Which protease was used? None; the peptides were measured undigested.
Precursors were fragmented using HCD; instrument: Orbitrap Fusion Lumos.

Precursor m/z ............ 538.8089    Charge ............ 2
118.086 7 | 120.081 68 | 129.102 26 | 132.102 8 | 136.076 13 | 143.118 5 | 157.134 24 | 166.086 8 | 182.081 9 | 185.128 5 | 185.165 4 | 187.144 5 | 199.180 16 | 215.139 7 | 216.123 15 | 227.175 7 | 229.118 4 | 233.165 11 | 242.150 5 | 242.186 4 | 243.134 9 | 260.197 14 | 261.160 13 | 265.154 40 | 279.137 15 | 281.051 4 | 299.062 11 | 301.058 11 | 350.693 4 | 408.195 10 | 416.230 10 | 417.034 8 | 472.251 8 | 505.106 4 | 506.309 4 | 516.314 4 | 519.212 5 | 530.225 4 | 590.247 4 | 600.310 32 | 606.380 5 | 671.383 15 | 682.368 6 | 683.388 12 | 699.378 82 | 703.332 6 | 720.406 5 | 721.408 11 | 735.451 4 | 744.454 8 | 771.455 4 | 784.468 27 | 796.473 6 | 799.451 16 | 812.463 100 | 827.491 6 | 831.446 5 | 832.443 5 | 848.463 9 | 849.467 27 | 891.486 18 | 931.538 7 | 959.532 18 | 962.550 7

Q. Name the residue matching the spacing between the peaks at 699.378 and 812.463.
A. Between the peaks lies a gap of 113.085, matching leucine or isoleucine (L/I), for which the residue mass is 113.084.

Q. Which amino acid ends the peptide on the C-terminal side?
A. V, valine.

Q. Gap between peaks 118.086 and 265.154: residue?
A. The gap is 147.068, which matches phenylalanine (F), residue mass 147.068.

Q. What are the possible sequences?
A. RLSDQVLFV [firm]

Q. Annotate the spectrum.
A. 118.086 is y1 | 120.081 is imm. F | 233.165 is LF-CO internal | 261.160 is LF internal | 265.154 is y2 | 472.251 is b4 | 600.310 is b5 | 671.383 is a6 | 699.378 is b6 | 784.468 is a7 | 812.463 is b7 | 931.538 is a8 | 959.532 is b8
Likely co-fragmented peptide: ALM[+15.9949]EEILKL (2+, m/z 538.31): 132.102 is y1 | 185.128 is b2 | 260.197 is y2 | 590.247 is b5 | 703.332 is b6 | 744.454 is y6 | 891.486 is y7